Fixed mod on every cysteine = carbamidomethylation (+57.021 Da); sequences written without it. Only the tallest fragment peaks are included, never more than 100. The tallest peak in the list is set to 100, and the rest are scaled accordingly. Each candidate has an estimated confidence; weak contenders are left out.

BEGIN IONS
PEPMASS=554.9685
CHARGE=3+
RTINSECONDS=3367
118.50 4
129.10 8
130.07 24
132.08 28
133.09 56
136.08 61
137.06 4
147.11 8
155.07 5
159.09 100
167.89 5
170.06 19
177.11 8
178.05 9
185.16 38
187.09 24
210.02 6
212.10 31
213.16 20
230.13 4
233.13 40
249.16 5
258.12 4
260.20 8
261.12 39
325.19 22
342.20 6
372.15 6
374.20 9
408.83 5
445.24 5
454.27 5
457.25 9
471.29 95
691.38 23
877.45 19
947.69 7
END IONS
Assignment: LVEPYIAWGYPNLK
Assignment confidence: 99%
Calculated monoisotopic mass: 1661.8817 Da | Mass error: +1.2 ppm | Backbone bonds with an ion: 7 of 13 | Measured neutral mass: 1661.884 Da | Residues the ladder does not order: L1-V2, P4-A7, G9-Y10, P11-N12
Fragment annotation: 147.11 y1, 260.20 y2, 471.29 y4, 691.38 y6, 877.45 y7, 213.16 b2, 342.20 b3, 129.10 y1-H2O, 454.27 y4-NH3, 185.16 a2, 212.10 int PN, 230.13 int AW-CO, 233.13 int PY-CO, 258.12 int AW, 261.12 int PY, 325.19 int PNL, 374.20 int PYI, 445.24 int PYIA, 136.08 immonium Y, 159.09 immonium W

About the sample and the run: Organism(s): Xenopus laevis. The sample: material: oocyte lysate, cross-linked, size-exclusion void-volume fractions; time: stage II oocyte. Digested with trypsin. Data acquired on Q Exactive.